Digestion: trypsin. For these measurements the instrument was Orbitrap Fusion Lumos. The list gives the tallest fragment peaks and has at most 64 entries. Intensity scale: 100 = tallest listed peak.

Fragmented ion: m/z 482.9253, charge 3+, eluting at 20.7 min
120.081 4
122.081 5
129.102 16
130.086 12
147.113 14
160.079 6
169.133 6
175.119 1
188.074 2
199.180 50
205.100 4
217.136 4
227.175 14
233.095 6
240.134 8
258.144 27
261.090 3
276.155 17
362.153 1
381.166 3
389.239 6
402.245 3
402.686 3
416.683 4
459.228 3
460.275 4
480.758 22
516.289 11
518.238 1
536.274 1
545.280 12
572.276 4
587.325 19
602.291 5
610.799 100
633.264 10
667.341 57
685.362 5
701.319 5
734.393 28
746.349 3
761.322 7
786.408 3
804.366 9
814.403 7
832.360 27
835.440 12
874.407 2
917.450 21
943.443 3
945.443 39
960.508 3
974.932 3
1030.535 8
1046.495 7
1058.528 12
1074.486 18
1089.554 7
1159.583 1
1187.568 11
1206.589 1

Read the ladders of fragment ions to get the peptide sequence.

The precursor at m/z 482.9253, charge 3+, has a neutral mass of 1445.754 Da.

y ladder as read from the C-terminus, with water plus a proton (19.018) as the base:
y1 147.113: +128.095 = K
y2 276.155: +129.042 = E
y3 389.239: +113.084 = L/I
y4 460.275: +71.036 = A
y? 960.508: +500.233 = a gap, left open
y? 1089.554: +129.046 = E
Going from the last y ion to the whole peptide (MH+): 357.21 = a gap, left open

The b series is read from the N-terminus and starts from a proton (1.007):
b2 227.175: +226.168 = a mass that would fit L/I + L/I
b? 1058.528: +831.353 = a gap, left open
The gap from the last b ion to the whole peptide (MH+, less water) is 370.22, which corresponds to a gap, left open

Joining the ladders at b 227.175 and y 1089.554: 131.04 = M

What the steps support is [226.168 Da]ME[500.233 Da]ALEK; they leave the rest open. Leu and Ile weigh the same, so both are written L.

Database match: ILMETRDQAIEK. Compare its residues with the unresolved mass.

226.168 = IL (calculated 226.168)
500.233 = TRDQ (calculated 500.234)
Whole peptide: calculated 1445.755 Da, measured 1445.754.

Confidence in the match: very strong
Explained peaks:
| m/z | ion |
|---|---|
| 129.10 | y1-H2O |
| 130.09 | y1-NH3 |
| 147.11 | y1 |
| 199.18 | a2 |
| 227.18 | b2 |
| 233.10 | int. ME-CO |
| 258.14 | y2-H2O |
| 261.09 | int. ME |
| 276.16 | y2 |
| 389.24 | y3 |
| 460.28 | y4 |
| 480.76 | y8^2 |
| 518.24 | int. METR |
| 536.27 | y9-H2O^2 |
| 545.28 | y9^2 |
| 602.29 | y10-NH3^2 |
| 610.80 | y10^2 |
| 667.34 | y11^2 |
| 960.51 | y8 |
| 1030.54 | a9 |
| 1058.53 | b9 |
| 1089.55 | y9 |